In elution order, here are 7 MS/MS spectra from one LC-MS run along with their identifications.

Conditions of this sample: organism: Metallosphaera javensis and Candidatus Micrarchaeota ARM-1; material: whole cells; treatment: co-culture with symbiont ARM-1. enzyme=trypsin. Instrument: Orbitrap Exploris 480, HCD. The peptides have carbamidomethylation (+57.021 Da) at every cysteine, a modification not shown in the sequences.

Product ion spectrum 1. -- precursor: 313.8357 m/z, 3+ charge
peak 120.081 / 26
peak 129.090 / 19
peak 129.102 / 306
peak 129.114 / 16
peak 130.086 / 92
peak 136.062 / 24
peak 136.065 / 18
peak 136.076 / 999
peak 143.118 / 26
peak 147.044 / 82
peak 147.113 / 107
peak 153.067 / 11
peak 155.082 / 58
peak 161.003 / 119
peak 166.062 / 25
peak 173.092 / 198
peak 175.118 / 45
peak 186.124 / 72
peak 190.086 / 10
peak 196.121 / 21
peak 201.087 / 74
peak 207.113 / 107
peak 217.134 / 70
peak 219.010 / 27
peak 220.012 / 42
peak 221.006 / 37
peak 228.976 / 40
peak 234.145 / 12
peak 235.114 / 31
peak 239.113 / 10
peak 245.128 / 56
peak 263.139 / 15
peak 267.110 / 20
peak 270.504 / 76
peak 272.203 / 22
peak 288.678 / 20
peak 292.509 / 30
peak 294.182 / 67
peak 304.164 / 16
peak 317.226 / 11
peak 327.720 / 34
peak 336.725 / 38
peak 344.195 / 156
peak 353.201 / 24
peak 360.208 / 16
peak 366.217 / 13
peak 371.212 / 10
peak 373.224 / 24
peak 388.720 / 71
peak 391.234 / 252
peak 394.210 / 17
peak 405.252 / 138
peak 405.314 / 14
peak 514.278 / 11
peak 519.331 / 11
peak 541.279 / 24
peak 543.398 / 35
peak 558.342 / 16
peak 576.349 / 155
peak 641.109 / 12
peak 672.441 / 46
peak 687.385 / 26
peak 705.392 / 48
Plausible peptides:
* YAEGKPFK (confidence 99%)
Calculated monoisotopic mass: 938.4862 Da | Precursor mass error: -1.0 ppm | Bond coverage: 7 of 7
What each peak is:
120.081  F immonium
129.102  y1-H2O
130.086  y1-NH3
136.076  Y immonium
147.113  y1
173.092  internal AE-CO
186.124  internal GK
196.121  y3++
201.087  internal AE
207.113  a2
217.134  internal PF-CO
245.128  internal PF
288.678  y5++
294.182  y2
344.195  y6-H2O++
353.201  y6++
373.224  y3-H2O
388.720  y7++
391.234  y3
519.331  y4
576.349  y5
687.385  y6-H2O
705.392  y6

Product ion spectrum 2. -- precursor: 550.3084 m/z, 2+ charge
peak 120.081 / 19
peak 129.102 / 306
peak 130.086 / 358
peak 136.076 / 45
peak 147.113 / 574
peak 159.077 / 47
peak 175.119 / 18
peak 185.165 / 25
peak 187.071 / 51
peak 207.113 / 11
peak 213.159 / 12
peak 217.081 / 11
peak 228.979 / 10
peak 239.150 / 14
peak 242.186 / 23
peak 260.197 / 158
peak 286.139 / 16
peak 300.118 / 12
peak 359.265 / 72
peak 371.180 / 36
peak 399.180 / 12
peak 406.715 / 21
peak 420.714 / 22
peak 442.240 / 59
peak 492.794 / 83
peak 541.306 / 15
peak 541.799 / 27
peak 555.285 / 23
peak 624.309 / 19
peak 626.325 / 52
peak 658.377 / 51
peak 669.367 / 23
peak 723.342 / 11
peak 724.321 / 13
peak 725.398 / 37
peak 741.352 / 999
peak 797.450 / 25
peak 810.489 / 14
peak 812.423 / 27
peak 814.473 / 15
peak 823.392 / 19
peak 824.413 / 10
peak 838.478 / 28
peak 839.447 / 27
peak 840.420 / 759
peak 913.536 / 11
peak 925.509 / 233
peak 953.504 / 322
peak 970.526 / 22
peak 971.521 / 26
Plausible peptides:
* DAVRPSDVIK (confidence 99%)
Calculated monoisotopic mass: 1098.6033 Da | Precursor mass error: -1.0 ppm | Bond coverage: 8 of 9
What each peak is:
129.102  y1-H2O
130.086  y1-NH3
147.113  y1
159.077  a2
185.165  internal VI-CO
187.071  b2
213.159  internal VI
242.186  y2-H2O
260.197  y2
286.139  b3
300.118  internal PSD
359.265  y3
371.180  b7++
420.714  b8++
442.240  b4
492.794  y9++
541.306  parent-H2O++
541.799  parent-NH3++
626.325  b6
658.377  y6
723.342  b7-H2O
724.321  b7-NH3
741.352  b7
797.450  y7-NH3
812.423  a8
814.473  y7
823.392  b8-NH3
840.420  b8
925.509  a9
953.504  b9

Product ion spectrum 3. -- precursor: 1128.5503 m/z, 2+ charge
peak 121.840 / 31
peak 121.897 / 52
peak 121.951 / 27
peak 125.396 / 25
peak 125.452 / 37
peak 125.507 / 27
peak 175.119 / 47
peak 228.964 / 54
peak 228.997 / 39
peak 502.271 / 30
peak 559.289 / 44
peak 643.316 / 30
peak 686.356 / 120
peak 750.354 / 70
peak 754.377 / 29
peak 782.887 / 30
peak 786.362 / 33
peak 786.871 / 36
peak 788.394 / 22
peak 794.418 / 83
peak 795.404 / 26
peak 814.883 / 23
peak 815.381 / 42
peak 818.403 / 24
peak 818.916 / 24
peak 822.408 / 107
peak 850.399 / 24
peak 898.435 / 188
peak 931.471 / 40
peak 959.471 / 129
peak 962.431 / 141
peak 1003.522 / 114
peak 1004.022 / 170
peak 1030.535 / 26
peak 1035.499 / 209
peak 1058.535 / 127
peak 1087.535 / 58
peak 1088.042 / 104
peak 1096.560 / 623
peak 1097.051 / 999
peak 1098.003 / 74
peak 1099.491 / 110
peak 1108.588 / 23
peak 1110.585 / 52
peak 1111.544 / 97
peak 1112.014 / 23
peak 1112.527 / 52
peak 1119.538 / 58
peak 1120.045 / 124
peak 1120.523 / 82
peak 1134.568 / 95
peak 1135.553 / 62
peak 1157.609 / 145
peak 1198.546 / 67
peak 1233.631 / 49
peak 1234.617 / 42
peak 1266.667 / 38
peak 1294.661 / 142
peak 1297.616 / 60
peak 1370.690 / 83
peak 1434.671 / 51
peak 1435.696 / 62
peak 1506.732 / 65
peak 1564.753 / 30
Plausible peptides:
* ADIGSLAGHHVVHPDTM(ox)AAANR (confidence 99%)
Calculated monoisotopic mass: 2255.0865 Da | Precursor mass error: -0.2 ppm | Bond coverage: 11 of 21
What each peak is:
175.119  y1
502.271  y5
686.356  y7-CH4SO
750.354  y7
782.887  y15-CH4SO++
795.404  b16-H2O++
814.883  y15++
815.381  y15++ M+1
818.403  y16-CH4SO++
822.408  b9
850.399  y16++
898.435  y17-NH3++
931.471  a10
959.471  b10
962.431  y9
1030.535  a11
1035.499  y20++
1058.535  b11
1099.491  y10
1119.538  parent-H2O++
1120.045  parent-NH3++
1157.609  b12
1198.546  y11
1233.631  y12-CH4SO
1266.667  a13
1294.661  b13
1297.616  y12
1370.690  y13-CH4SO
1434.671  y13
1506.732  b15

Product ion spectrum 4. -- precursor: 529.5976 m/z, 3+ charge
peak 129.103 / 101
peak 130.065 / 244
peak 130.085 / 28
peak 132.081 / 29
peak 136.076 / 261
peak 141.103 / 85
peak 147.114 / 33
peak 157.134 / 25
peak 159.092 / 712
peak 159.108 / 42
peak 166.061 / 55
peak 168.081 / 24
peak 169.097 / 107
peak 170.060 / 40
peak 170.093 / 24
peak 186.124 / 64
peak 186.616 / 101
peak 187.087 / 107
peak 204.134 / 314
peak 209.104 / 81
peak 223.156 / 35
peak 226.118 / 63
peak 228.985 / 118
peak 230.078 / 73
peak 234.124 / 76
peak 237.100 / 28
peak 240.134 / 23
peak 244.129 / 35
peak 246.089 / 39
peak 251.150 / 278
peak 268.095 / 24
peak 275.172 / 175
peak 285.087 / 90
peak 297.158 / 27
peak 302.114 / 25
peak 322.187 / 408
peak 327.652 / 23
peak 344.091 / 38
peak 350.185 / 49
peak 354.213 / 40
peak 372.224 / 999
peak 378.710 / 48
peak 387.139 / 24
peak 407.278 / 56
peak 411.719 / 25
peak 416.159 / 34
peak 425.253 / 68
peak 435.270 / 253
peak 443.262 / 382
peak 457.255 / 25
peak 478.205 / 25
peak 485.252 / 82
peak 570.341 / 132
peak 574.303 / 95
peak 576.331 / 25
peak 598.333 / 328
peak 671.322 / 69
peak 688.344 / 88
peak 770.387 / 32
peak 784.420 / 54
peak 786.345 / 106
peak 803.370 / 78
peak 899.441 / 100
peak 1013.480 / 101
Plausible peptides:
* LHALYWDNMAPAGK (confidence 99%)
Calculated monoisotopic mass: 1585.7711 Da | Precursor mass error: -0.1 ppm | Bond coverage: 12 of 13
What each peak is:
129.103  y1-H2O
130.085  y1-NH3
136.076  Y immonium
141.103  internal AP-CO
147.114  y1
159.092  W immonium
169.097  internal AP
186.124  y2-H2O
186.616  y4++
204.134  y2
209.104  internal HA
223.156  a2
226.118  internal PAG
230.078  internal DN
240.134  internal APA
246.089  internal NM
251.150  b2
275.172  y3
297.158  internal APAG
302.114  internal WD
322.187  b3
354.213  y4-H2O
372.224  y4
407.278  a4
416.159  internal WDN
435.270  b4
443.262  y5
485.252  internal HALY
570.341  a5
574.303  y6
598.333  b5
671.322  y7-NH3
688.344  y7
784.420  b6
786.345  y8-NH3
803.370  y8
899.441  b7
1013.480  b8

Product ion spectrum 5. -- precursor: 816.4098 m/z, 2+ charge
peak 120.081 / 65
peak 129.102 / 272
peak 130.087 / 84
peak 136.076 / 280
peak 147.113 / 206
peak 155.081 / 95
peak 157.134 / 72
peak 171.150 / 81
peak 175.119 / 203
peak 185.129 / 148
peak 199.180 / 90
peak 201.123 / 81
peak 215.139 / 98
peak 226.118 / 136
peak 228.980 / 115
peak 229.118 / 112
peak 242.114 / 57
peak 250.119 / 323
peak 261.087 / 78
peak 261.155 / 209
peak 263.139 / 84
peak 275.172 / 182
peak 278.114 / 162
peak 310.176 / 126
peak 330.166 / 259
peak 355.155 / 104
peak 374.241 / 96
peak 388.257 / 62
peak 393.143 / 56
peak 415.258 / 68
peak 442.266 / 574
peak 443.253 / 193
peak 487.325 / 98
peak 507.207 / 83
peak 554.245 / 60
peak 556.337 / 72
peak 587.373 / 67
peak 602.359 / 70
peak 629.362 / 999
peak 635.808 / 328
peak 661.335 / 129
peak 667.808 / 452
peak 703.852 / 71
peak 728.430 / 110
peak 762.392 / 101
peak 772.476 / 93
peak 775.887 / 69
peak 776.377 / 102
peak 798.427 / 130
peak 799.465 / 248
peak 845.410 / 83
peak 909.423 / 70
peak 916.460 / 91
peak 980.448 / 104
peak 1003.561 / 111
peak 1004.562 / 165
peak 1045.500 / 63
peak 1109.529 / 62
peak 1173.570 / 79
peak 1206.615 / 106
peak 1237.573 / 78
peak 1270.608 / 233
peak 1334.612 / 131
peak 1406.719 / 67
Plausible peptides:
* LAIPGAESMTPEM(ox)LR (confidence 90%)
Calculated monoisotopic mass: 1630.8059 Da | Precursor mass error: -0.5 ppm | Bond coverage: 6 of 14
What each peak is:
157.134  a2
175.119  y1
185.129  b2
635.808  y12-CH4SO++
661.335  y5
667.808  y12++
762.392  y6
916.460  y8-CH4SO
980.448  y8
1045.500  y9-CH4SO
1270.608  y12-CH4SO
1334.612  y12

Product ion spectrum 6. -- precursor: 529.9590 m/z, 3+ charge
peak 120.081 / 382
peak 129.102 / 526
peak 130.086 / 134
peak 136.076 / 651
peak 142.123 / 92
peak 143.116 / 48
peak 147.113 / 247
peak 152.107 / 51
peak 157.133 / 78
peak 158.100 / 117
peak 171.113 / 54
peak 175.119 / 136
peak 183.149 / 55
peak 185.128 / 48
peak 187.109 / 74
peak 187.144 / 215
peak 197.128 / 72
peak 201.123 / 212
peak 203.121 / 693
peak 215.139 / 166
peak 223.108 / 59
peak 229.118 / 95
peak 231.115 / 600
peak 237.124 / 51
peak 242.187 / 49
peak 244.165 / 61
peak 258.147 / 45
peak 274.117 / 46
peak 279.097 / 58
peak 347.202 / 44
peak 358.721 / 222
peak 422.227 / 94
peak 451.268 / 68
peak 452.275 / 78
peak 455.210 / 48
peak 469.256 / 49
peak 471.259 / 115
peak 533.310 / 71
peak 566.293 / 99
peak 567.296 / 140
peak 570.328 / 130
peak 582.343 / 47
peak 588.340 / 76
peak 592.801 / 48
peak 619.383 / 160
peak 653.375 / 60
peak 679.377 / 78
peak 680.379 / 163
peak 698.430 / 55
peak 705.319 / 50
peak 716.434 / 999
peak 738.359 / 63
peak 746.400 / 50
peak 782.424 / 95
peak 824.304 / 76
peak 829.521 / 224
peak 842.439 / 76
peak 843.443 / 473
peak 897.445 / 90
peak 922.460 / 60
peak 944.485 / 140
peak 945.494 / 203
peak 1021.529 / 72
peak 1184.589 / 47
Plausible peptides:
* QFELKVPDEIIEK (confidence 90%)
Calculated monoisotopic mass: 1586.8556 Da | Precursor mass error: -0.3 ppm | Bond coverage: 3 of 12
What each peak is:
120.081  F immonium
129.102  y1-H2O
130.086  y1-NH3
147.113  y1
258.147  y2-H2O
422.227  y7++
746.400  y6
843.443  y7
Looks chimeric with: YDEALFFR, charge 2, m/z 530.76; its peaks: y1 175.119, b2 279.097, y3 469.256, y4 582.343, y5 653.375, y6 782.424, y7 897.445

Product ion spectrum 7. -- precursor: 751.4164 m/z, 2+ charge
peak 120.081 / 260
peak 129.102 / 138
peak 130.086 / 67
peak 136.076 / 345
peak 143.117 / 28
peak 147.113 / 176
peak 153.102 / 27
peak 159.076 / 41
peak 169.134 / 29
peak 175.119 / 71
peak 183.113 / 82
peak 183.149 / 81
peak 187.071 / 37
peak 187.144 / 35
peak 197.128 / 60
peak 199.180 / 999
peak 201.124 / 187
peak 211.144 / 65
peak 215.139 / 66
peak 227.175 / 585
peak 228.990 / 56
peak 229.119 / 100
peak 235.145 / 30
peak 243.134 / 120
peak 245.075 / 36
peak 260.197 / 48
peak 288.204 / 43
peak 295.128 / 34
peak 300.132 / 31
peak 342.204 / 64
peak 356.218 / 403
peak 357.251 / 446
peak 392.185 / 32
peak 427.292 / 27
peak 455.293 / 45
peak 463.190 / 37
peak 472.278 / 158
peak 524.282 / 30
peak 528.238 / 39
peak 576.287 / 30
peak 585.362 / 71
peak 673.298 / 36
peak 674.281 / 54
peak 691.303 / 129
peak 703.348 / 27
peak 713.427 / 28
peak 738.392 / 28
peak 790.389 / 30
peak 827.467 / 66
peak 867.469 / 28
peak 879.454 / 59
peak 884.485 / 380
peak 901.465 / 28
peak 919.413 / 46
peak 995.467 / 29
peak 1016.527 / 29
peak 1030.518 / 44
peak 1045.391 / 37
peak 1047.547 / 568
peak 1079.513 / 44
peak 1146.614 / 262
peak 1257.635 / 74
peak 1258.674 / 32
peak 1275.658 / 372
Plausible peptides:
* LIDIYGNQLDPLK (confidence 99%)
Calculated monoisotopic mass: 1500.8188 Da | Precursor mass error: -0.4 ppm | Bond coverage: 11 of 12
What each peak is:
129.102  y1-H2O
130.086  y1-NH3
136.076  Y immonium
147.113  y1
183.149  internal PL-CO
199.180  a2
201.124  internal ID-CO
211.144  internal PL
227.175  b2
229.119  internal ID
260.197  y2
300.132  internal GNQ
342.204  b3
357.251  y3
392.185  internal DIY
427.292  a4
455.293  b4
472.278  y4
524.282  y9++
585.362  y5
713.427  y6
827.467  y7
867.469  y8-NH3
884.485  y8
1030.518  y9-NH3
1047.547  y9
1257.635  y11-H2O
1275.658  y11